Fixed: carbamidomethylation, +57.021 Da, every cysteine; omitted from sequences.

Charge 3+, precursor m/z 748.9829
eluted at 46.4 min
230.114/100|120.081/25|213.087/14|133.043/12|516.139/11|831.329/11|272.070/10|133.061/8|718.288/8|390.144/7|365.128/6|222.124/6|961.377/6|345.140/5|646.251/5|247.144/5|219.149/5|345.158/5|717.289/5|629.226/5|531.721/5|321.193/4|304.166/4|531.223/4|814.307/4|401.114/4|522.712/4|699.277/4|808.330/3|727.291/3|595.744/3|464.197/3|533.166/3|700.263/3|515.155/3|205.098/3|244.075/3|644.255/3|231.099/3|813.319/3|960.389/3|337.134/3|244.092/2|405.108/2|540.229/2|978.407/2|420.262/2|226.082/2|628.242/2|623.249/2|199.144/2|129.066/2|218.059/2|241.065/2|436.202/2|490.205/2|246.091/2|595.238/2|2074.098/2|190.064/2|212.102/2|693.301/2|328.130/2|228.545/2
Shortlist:
- QCEDLANFTENMVVFGCPN [0.99]
Modifications: only the fixed ones; Theoretical neutral mass: 2243.9286 Da; Error: -0.8 ppm; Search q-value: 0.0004; Species: Bos taurus; Observed mass: 2243.927 Da; Residues the ladder does not order: Q1-D4, T9-V13, V14-G16
Matched peaks:
120.081	immonium F
133.043	immonium C(cam)
133.061	y1
190.064	internal GC-CO
199.144	internal VV
205.098	internal FG
212.102	y2-H2O
213.087	y2-NH3
218.059	internal GC
219.149	internal VF-CO
226.082	internal EN-H2O
230.114	y2
231.099	internal TE
244.092	internal EN
246.091	internal NM
247.144	internal VF
272.070	b2-NH3
304.166	internal VFG
345.140	internal TEN
345.158	internal NMV
365.128	internal FGC
390.144	y3
401.114	b3-NH3
405.108	internal CED
464.197	internal VFGC
515.155	b4-H2O
516.139	b4-NH3
533.166	b4
628.242	b5-H2O
629.226	b5-NH3
646.251	b5
693.301	y6
699.277	b6-H2O
700.263	b6-NH3
717.289	b6
813.319	b7-H2O
814.307	b7-NH3
831.329	b7
960.389	b8-H2O
961.377	b8-NH3
978.407	b8

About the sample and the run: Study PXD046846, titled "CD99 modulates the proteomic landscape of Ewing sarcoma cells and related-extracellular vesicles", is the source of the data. The sample comes from Homo sapiens. Recorded for this sample: strain: TC-71; material: extracellular vesicles from cell culture medium; health: Ewing sarcoma; medium: IMDM with 10% vesicle-depleted fetal bovine serum; time: 24 h conditioning; extract: RIPA lysate, tryptic digest. Digestion: trypsin. Instrument | Q Exactive.